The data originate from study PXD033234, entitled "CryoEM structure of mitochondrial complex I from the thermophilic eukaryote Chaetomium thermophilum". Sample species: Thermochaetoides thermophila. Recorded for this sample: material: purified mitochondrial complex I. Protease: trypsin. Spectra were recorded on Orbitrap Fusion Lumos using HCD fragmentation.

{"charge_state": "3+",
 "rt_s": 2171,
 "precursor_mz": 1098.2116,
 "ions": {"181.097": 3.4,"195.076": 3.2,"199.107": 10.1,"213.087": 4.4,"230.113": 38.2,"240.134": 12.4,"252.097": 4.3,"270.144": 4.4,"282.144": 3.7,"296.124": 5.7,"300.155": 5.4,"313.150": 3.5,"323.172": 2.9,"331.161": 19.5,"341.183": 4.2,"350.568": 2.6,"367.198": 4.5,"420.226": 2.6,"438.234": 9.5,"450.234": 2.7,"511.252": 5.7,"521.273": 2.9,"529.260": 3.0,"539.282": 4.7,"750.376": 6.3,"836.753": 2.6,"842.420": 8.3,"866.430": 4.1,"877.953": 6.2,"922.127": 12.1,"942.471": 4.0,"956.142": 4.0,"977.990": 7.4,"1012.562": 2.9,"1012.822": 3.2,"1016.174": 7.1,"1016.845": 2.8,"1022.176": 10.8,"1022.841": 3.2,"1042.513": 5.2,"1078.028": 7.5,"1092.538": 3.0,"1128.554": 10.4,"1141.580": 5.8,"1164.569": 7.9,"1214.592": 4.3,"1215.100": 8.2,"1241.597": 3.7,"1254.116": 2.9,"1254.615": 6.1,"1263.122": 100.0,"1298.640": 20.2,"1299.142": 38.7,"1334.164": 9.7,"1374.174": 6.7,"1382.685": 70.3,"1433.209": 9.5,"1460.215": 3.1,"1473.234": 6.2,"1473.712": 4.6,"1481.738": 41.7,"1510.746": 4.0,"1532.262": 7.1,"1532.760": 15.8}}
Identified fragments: 1141.580 = y11; 877.953 = y17++; 942.471 = y18++ +E; 977.990 = y19++ +A; 1042.513 = y20++ +E; 1078.028 = y21++ +A; 1128.554 = y22++ +T; 1214.592 = y24++ +TA; 1263.122 = y25++ +P; 1298.640 = y26++ +A; 1334.164 = y27++ +A; 1382.685 = y28++ +P; 1433.209 = y29++ +T; 1481.738 = y30++ +P; 1532.262 = y31++ +T; 230.113 = b2 +TQ; 331.161 = b3 +T; 529.260 = b5 +PT; 1254.116 = y25-H2O++; 1254.615 = y25-NH3++; 1374.174 = y28-NH3++; 1473.234 = y30-NH3++; 213.087 = b2-NH3; 313.150 = b3-H2O; 511.252 = b5-H2O; 750.376 = b8-H2O; 1092.538 = prec-NH3+++; 181.097 = int TP-H2O; 199.107 = int TP; 240.134 = int PAA; 270.144 = int TPA; 282.144 = int TPT-H2O; 300.155 = int TPT; 341.183 = int TPAA; 367.198 = int PTPA; 438.234 = int PTPAA; 1215.100 = y24++ iso1; 1299.142 = y26++ iso1; 1532.760 = y31++ iso1
Match: TQTPTPAAPTATAEAEVAETGRPASAVMQAPNR (90%)
Matched intensity: 82% | Bond coverage: 15 of 32 | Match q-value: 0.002 | From protein: NADH-ubiquinone oxidoreductase-like protein (CTHT_0026400, G0S6J1) | Residues: 32-64 | Organism: Chaetomium thermophilum | Observed mass: 3291.613 Da | Order taken from the database: T1-Q2, T10-A11, V17-R22, P23-R33